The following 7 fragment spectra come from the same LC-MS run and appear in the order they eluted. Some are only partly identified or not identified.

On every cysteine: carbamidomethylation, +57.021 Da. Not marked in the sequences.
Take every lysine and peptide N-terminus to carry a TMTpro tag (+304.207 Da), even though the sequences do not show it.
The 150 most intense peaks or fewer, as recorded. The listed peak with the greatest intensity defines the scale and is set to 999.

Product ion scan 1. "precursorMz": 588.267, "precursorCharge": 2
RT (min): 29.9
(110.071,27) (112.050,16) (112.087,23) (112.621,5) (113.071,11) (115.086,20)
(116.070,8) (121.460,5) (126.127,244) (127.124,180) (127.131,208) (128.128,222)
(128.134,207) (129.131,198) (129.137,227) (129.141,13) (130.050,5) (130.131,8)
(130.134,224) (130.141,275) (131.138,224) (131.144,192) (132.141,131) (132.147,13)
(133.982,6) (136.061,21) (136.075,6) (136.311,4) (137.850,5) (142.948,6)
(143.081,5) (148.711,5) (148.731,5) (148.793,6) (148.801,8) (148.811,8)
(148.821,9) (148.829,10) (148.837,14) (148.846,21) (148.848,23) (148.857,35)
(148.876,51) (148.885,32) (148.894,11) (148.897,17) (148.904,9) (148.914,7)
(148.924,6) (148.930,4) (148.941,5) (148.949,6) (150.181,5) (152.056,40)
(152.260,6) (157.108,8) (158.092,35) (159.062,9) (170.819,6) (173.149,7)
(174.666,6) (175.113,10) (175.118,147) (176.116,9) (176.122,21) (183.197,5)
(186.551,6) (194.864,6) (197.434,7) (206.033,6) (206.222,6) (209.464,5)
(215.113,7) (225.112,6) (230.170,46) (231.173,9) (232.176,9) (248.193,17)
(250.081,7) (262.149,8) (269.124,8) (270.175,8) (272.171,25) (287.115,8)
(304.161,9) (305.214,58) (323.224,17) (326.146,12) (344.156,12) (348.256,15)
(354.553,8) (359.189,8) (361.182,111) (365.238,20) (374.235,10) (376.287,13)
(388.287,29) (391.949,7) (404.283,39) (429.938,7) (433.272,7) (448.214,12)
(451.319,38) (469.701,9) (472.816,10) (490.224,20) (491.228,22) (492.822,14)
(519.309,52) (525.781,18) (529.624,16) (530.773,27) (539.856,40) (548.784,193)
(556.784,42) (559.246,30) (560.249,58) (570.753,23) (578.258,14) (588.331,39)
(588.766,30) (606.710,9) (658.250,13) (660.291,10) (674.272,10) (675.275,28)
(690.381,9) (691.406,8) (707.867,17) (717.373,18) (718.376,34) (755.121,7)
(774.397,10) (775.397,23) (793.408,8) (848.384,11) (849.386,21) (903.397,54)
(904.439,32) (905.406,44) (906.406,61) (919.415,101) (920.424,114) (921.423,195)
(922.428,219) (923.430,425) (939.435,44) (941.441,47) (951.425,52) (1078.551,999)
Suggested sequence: VDS[Phospho]EGER - medium
Peak annotations: 175.118 y1; 304.161 y2; 361.182 y3; 490.224 y4; 404.283 b1; 519.309 b2; 157.108 y1-H2O; 158.092 y1-NH3; 344.156 y3-NH3; 559.246 y5-H3PO4; 674.272 y6-H3PO4; 717.373 b4-H3PO4; 774.397 b5-H3PO4; 376.287 a1; 112.087 immonium R-NH3; 305.214 tag ion; 126.127 reporter; 127.124 reporter; 127.131 reporter; 128.128 reporter; 128.134 reporter; 129.131 reporter; 129.137 reporter; 129.141 reporter; 130.131 reporter; 130.134 reporter; 130.141 reporter; 131.138 reporter; 131.144 reporter; 132.141 reporter; 132.147 reporter; 176.122 y1 isotope

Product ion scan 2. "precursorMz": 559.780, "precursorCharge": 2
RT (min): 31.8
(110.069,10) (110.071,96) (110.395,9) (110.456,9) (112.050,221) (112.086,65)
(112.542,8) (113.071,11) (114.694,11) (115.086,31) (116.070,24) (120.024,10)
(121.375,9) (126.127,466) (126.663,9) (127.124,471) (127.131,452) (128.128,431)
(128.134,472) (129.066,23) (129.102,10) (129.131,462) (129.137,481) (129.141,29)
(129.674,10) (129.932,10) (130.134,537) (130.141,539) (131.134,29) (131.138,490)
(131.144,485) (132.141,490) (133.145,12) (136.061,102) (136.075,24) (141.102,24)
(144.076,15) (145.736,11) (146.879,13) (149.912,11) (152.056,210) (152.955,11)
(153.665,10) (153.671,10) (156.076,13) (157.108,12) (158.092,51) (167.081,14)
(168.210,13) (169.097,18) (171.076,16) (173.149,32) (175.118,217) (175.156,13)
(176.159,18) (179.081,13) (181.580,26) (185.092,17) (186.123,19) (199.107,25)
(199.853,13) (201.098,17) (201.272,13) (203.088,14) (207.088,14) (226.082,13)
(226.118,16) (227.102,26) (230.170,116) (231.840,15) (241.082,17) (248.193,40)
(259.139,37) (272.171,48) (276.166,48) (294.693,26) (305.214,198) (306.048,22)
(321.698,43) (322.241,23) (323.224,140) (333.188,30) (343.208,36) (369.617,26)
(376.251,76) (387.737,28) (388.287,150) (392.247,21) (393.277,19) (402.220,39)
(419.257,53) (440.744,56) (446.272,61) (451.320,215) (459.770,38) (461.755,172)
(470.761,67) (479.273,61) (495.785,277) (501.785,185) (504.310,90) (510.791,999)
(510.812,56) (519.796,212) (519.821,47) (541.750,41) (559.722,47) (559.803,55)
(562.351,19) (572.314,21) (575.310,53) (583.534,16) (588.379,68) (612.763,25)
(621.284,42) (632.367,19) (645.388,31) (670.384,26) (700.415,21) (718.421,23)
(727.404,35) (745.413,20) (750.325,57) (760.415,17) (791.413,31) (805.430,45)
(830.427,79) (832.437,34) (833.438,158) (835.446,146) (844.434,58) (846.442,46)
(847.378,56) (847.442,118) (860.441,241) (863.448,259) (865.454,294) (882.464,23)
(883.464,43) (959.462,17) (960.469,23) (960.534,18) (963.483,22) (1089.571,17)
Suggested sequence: NSS[Phospho]LGTR - low or NS[Phospho]SLGTR - very low
The doubt is over which residue is modified.
Peak annotations for the leading candidate: 175.118 y1; 276.166 y2; 333.188 y3; 446.272 y4; 419.257 b1; 157.108 y1-H2O; 158.092 y1-NH3; 259.139 y2-NH3; 575.310 b3-H3PO4; 745.413 b5-H3PO4; 510.791 prec-H3PO4²⁺; 112.086 immonium R-NH3; 305.214 tag ion; 126.127 reporter; 127.124 reporter; 127.131 reporter; 128.128 reporter; 128.134 reporter; 129.131 reporter; 129.137 reporter; 129.141 reporter; 130.134 reporter; 130.141 reporter; 131.134 reporter; 131.138 reporter; 131.144 reporter; 132.141 reporter; 133.145 reporter

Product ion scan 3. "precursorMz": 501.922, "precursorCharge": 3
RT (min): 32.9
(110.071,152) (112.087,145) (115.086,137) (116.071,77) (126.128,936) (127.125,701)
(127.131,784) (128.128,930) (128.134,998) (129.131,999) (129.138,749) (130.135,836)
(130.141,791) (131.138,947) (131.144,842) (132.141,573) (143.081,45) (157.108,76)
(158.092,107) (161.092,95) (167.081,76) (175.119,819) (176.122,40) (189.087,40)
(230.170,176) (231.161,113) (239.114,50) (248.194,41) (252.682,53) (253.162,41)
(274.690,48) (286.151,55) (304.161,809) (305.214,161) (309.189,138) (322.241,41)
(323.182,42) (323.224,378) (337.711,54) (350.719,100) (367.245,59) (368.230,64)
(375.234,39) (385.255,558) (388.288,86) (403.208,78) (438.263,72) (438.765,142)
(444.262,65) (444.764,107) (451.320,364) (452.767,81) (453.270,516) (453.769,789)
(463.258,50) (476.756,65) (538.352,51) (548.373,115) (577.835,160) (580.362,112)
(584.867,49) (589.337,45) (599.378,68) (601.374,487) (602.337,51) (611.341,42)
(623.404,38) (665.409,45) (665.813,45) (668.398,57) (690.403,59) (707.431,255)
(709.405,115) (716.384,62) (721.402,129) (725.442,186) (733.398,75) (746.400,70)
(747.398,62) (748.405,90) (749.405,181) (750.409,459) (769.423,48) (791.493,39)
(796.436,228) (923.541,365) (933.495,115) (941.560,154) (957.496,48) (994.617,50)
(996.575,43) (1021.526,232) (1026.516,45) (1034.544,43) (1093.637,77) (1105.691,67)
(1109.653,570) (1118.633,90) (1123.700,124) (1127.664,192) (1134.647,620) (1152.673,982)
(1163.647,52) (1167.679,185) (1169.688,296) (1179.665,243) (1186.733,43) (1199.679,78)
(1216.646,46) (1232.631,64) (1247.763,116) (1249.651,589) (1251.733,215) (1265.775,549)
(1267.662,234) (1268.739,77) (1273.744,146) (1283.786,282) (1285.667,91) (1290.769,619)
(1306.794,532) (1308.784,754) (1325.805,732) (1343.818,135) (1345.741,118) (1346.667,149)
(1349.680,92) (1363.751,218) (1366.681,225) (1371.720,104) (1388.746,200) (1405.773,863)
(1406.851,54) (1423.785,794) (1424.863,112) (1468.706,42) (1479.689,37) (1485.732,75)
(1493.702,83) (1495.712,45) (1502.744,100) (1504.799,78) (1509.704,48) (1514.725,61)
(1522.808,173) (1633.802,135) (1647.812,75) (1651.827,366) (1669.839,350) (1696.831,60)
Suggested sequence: RAS[Phospho]PRS[Phospho]PLR - medium
Peak annotations: 175.119 y1; 385.255 y3; 403.208 y6²⁺; 231.161 b1²⁺; 476.756 b5²⁺; 157.108 y1-H2O; 158.092 y1-NH3; 367.245 y3-H2O; 368.230 y3-NH3; 707.431 y6-H3PO4; 601.374 b3-H3PO4; 1021.526 b6-H3PO4; 112.087 immonium R-NH3; 305.214 tag ion; 126.128 reporter; 127.125 reporter; 127.131 reporter; 128.128 reporter; 128.134 reporter; 129.131 reporter; 129.138 reporter; 130.135 reporter; 130.141 reporter; 131.138 reporter; 131.144 reporter; 132.141 reporter; 176.122 y1 isotope

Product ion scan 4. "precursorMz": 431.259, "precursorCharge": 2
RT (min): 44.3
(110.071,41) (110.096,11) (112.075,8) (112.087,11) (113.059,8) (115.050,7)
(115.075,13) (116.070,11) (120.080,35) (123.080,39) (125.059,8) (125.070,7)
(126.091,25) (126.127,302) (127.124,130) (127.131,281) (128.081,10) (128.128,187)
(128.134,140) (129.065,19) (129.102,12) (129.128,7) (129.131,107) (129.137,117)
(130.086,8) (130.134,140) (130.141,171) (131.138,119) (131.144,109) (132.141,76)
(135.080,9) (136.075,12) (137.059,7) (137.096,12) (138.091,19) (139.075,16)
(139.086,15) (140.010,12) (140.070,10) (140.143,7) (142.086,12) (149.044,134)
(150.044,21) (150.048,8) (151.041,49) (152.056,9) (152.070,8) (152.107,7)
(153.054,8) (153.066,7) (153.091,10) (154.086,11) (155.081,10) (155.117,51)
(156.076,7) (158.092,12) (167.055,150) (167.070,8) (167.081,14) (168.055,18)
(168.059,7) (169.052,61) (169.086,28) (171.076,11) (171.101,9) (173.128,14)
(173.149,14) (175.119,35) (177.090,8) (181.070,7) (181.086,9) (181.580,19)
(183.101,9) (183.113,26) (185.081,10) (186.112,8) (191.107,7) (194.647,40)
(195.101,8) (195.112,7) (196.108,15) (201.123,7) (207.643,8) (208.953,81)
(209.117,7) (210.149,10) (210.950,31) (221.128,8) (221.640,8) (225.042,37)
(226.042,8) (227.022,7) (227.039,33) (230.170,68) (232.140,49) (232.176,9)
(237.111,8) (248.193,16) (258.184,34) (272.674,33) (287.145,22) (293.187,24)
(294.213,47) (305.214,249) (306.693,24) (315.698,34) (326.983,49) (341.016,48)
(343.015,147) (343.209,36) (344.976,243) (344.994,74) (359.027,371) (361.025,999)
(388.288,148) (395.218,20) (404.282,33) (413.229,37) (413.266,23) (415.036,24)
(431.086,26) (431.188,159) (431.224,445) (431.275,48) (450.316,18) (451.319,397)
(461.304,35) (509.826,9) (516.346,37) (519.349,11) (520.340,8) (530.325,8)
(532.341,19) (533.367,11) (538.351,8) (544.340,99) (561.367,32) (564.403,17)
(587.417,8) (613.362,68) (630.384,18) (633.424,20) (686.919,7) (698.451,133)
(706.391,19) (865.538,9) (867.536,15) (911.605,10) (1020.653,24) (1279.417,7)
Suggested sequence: no reliable match

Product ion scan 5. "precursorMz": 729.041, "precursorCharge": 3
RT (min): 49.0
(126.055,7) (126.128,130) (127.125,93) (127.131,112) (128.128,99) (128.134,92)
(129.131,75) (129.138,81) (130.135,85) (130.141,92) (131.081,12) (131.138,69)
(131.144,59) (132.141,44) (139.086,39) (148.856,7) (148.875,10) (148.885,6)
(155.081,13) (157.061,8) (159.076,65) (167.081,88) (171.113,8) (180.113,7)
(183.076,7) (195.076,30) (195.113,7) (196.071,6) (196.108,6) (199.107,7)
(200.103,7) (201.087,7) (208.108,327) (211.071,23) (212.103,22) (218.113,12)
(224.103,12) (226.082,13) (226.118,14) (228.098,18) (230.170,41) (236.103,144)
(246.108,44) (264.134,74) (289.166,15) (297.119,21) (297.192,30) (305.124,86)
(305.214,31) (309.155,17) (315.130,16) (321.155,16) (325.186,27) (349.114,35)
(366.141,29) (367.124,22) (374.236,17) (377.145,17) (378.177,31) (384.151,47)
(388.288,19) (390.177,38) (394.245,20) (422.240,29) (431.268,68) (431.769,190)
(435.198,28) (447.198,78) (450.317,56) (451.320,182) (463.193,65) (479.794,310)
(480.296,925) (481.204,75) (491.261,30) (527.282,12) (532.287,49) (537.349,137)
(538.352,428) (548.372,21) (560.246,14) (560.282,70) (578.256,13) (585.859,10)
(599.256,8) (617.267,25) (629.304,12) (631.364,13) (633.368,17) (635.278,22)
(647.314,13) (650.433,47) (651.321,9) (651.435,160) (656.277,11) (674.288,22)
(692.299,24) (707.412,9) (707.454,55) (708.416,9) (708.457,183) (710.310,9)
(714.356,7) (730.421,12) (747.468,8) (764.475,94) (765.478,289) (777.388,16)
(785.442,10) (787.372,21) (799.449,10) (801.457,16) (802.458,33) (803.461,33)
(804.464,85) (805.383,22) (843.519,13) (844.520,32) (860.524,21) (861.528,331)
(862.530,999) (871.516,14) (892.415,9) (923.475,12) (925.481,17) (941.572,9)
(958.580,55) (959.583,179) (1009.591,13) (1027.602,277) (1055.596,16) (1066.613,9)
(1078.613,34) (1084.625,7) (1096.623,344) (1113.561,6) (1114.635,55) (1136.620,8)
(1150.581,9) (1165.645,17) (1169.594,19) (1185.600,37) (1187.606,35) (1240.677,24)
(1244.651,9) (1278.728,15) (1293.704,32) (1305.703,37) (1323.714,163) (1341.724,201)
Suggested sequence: unknown

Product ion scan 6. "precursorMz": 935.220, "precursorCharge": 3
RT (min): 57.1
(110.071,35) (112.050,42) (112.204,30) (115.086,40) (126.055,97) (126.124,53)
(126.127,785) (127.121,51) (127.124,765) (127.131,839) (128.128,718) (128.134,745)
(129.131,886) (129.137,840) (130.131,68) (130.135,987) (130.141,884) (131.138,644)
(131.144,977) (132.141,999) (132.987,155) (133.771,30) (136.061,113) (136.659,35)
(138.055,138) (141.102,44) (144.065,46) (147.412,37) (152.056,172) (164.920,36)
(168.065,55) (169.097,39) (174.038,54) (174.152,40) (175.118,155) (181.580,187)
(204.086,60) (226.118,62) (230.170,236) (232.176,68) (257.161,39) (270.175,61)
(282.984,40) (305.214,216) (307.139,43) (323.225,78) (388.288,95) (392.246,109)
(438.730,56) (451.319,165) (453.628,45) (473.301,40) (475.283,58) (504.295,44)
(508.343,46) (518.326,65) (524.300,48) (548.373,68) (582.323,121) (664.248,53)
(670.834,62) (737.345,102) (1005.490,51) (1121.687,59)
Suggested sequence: unassigned

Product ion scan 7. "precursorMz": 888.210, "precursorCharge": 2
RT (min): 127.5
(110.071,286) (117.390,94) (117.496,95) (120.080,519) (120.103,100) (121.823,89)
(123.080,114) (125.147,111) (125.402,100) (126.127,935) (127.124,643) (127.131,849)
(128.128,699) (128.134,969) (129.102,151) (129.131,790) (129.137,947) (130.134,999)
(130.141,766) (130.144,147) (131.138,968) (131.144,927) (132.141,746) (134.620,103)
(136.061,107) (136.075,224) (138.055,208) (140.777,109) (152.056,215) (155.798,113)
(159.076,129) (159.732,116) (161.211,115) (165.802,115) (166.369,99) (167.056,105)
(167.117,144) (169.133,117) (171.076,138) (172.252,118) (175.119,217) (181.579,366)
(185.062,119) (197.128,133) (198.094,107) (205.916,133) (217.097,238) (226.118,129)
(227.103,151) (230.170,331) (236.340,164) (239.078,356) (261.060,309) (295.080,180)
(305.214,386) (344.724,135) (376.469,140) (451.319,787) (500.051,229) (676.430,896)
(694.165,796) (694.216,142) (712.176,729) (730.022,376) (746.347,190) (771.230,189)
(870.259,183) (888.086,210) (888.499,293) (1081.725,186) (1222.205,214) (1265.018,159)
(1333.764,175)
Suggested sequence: no confident match

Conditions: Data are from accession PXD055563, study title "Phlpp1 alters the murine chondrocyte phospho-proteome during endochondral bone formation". The sample under study is from Mus musculus. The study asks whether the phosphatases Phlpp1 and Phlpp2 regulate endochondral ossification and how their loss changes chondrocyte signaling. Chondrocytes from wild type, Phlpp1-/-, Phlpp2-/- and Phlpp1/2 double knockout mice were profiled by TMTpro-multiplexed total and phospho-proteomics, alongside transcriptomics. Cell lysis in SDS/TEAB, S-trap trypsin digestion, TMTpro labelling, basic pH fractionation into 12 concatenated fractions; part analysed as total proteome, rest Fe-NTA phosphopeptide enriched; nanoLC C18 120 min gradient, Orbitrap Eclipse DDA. Sample conditions: material: chondrocytes; extract: phosphopeptide enriched (Fe-NTA); fraction: 12. Protease: trypsin.